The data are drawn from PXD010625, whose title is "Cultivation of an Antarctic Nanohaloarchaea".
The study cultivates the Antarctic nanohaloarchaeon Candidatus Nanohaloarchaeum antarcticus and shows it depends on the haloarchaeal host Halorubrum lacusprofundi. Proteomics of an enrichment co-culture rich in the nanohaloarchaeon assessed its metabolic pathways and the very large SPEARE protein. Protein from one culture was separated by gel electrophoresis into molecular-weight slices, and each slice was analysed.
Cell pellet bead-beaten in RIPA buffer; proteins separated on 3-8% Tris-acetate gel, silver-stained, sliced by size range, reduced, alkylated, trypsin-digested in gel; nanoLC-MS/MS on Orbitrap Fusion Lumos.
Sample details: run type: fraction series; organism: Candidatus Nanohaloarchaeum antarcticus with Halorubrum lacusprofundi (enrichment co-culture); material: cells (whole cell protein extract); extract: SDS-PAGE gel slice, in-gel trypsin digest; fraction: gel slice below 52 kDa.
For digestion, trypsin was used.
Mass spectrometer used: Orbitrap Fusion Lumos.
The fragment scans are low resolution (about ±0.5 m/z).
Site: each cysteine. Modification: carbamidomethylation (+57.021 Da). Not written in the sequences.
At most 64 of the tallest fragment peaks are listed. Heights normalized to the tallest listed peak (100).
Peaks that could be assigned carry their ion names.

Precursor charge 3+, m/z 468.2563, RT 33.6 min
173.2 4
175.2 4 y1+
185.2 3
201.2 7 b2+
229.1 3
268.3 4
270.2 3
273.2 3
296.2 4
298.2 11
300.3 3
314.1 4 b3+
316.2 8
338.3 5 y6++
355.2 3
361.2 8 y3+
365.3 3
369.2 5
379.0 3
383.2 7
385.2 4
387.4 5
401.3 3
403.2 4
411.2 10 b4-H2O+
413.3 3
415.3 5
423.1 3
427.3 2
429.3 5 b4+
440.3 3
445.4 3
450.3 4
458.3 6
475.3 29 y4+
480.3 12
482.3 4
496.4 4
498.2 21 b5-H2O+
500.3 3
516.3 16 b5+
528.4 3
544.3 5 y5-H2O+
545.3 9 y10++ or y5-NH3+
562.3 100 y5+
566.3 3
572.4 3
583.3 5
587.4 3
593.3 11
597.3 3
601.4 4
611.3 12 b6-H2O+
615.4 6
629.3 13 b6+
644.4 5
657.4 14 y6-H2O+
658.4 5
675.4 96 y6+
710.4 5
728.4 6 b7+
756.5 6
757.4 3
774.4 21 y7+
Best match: EAIDSLVLSNSVR
Confidence: 99%
Modified residues: none | Elemental formula: C59H103N17O22 | Calculated mass: 1401.7464 Da | Bonds covered: 10 of 12